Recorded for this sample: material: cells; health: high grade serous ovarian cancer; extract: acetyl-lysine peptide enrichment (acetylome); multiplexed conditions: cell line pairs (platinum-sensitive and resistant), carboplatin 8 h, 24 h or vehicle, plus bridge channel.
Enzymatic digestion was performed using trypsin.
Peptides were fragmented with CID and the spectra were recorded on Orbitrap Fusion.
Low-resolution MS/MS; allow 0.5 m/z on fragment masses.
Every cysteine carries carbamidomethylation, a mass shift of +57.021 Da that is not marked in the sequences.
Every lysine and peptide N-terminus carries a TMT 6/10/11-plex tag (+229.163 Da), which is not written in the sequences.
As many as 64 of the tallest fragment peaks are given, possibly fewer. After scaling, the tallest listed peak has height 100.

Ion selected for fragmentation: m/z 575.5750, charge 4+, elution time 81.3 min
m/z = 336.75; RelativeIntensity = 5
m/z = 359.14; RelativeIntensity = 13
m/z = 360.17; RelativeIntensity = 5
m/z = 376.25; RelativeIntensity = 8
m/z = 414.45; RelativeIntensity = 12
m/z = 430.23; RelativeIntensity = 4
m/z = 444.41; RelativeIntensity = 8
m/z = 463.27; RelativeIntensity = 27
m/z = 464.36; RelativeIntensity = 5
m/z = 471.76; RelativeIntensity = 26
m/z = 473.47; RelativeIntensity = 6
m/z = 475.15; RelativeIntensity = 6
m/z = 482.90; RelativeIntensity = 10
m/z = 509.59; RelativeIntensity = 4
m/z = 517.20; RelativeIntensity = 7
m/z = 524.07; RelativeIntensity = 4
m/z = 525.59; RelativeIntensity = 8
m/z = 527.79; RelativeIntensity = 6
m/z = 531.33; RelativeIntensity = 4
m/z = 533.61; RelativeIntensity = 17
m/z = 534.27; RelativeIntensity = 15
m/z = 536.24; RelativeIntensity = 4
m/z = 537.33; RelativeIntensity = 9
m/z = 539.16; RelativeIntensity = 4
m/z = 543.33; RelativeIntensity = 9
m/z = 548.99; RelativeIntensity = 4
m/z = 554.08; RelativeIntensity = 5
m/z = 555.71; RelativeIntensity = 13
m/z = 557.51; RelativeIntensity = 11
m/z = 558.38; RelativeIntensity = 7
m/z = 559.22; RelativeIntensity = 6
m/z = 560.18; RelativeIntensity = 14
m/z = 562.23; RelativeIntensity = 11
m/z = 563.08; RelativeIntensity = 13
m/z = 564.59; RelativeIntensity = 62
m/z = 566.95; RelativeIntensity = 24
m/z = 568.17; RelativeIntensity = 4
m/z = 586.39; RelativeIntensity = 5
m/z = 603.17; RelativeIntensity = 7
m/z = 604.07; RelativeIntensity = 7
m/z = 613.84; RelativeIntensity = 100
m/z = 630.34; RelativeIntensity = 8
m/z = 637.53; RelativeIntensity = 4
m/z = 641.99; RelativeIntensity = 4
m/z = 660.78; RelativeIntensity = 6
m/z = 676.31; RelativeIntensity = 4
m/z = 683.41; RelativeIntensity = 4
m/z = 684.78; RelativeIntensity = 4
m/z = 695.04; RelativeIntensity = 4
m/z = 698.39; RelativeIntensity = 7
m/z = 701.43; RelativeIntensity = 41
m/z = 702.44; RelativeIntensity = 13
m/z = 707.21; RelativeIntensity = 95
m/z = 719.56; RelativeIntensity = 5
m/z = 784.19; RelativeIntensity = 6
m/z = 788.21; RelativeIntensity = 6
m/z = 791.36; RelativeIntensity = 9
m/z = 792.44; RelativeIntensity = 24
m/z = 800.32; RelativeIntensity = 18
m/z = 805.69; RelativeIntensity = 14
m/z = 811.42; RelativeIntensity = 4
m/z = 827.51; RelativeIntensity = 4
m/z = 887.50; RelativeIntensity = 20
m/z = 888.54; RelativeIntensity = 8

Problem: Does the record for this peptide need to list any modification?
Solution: No, nothing to report.

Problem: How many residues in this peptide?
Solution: Length: 15 residues.

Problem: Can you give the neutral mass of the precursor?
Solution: 2298.271 Da, which is the difference m/z − 1.00728 multiplied by 4.

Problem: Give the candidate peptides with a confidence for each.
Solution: VITSAWWVYHHQVSK - 99%

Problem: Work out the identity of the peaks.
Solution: 376.25 = y1, 463.27 = y2, 562.23 = y3, 827.51 = y5, 482.90 = y6 2+, 564.59 = y7 2+, 613.84 = y8 2+, 707.21 = y9 2+, 471.76 = y9 3+, 557.51 = y11 3+, 543.33 = b3, 630.34 = b4, 701.43 = b5, 887.50 = b6, 805.69 = b11 2+, 683.41 = b5-H2O, 537.33 = b7 2+ or b11 3+, 464.36 = y2 iso1, 702.44 = b5 iso1, 888.54 = b6 iso1

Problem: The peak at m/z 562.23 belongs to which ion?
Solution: Ion y3 is the peak at m/z 562.23: the last 3 residues (VSK), charge 1+.

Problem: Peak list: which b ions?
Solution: b3, b4, b5, b6 and b11.

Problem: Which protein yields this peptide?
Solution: Ribosome quality control complex subunit NEMF (NEMF, O60524), residues 608 to 622.

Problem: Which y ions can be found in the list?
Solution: y1, y2, y3, y5, y6, y7, y8, y9 and y11.